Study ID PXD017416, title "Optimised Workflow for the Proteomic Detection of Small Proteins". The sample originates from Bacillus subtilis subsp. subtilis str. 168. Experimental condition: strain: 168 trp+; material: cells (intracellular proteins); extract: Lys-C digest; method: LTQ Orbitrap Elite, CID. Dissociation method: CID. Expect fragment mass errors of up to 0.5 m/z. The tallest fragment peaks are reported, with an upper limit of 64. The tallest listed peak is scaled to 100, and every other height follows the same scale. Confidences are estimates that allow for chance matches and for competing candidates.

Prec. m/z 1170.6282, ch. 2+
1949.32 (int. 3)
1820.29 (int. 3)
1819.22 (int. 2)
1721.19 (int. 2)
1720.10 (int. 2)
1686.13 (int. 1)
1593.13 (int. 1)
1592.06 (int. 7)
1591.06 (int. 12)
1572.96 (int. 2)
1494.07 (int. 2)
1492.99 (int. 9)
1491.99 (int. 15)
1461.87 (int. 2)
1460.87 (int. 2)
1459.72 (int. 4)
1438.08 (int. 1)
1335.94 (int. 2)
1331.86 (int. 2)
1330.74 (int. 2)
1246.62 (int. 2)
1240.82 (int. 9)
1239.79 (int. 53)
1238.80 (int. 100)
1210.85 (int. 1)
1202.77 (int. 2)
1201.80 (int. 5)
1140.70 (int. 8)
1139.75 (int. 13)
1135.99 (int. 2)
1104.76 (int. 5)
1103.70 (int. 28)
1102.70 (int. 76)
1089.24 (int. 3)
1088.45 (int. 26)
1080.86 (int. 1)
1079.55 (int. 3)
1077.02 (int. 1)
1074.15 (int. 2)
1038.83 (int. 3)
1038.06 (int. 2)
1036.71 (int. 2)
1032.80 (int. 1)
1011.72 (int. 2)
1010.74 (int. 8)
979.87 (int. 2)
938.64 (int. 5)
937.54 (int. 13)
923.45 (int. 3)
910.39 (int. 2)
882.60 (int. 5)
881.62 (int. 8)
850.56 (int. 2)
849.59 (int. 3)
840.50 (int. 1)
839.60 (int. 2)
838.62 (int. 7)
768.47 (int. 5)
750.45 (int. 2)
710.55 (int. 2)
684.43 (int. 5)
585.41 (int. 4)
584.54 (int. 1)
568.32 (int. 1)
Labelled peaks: y6 (750.45); y7 +V (849.59); y10 +PGV (1102.70); y11 +V (1201.80); y12 +E (1330.74); y13 +E (1459.72); b7 (768.47); b8 +L (881.62); b9 +E (1010.74); b10 +E (1139.75); b11 +V (1238.80); b14 +PGV (1491.99); b15 +V (1591.06); b16 +E (1720.10); b17 +V (1819.22); b19(2+) +EQ (1038.83); b20(2+) +V (1088.45); y7 iso1 (850.56); b8 iso1 (882.60); b9 iso1 (1011.72); y10 iso1 (1103.70); b10 iso1 (1140.70); y11 iso1 (1202.77); b11 iso1 (1239.79); y12 iso1 (1331.86); y13 iso1 (1460.87); b14 iso1 (1492.99); b15 iso1 (1592.06); b16 iso1 (1721.19); b17 iso1 (1820.29)
Likeliest peptide: [Carbamidomethyl]-AGIERALLEEVPGVVEVEQVF
Est. probability: 0.50
Competing matches: AGIE[Carbamidomethyl]RALLEEVPGVVEVEQVF, 0.15
The site of the modification is ambiguous.